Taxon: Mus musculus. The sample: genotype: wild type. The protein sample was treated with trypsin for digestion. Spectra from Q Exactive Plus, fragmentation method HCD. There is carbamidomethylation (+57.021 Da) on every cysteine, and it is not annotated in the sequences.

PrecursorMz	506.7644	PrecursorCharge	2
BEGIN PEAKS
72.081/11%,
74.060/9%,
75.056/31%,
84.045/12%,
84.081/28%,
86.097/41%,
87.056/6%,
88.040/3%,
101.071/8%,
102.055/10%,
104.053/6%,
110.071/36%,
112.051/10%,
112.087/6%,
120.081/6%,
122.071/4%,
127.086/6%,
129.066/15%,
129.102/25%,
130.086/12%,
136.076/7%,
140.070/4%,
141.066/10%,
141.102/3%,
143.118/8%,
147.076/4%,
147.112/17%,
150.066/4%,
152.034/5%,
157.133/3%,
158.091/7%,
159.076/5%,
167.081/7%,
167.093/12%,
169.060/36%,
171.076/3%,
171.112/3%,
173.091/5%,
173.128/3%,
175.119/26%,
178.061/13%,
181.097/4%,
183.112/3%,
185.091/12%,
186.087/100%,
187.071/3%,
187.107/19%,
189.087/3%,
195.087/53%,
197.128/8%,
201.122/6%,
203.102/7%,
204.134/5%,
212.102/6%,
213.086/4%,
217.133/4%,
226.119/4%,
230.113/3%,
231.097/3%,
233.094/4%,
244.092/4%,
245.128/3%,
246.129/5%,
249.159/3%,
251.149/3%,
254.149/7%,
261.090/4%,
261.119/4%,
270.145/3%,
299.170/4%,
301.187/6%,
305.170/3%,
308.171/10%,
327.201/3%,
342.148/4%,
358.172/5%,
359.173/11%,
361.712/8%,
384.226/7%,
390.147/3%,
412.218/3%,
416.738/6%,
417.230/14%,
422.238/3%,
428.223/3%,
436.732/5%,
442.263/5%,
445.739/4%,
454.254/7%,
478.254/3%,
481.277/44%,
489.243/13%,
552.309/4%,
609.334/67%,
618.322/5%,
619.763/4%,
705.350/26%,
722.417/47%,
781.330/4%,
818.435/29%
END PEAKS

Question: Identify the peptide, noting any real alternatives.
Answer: GHLSNSIER (98%)

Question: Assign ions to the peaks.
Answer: 84.045 -> immonium E-H2O | 86.097 -> immonium L/I | 87.056 -> immonium N | 102.055 -> immonium E | 110.071 -> immonium H | 112.087 -> immonium R-NH3 | 158.091 -> y1-NH3 | 167.093 -> a2 | 175.119 -> y1 | 195.087 -> b2 | 308.171 -> b3 | 478.254 -> y8^2 | 618.322 -> y5 | 705.350 -> y6 | 818.435 -> y7

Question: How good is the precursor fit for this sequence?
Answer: Calculation gives m/z 506.7622, hence an error of +4.4 ppm.

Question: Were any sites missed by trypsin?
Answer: None were missed.

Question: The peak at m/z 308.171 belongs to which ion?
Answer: m/z 308.171 is assigned as b3, that is, the first 3 residues (GHL), charge 1+.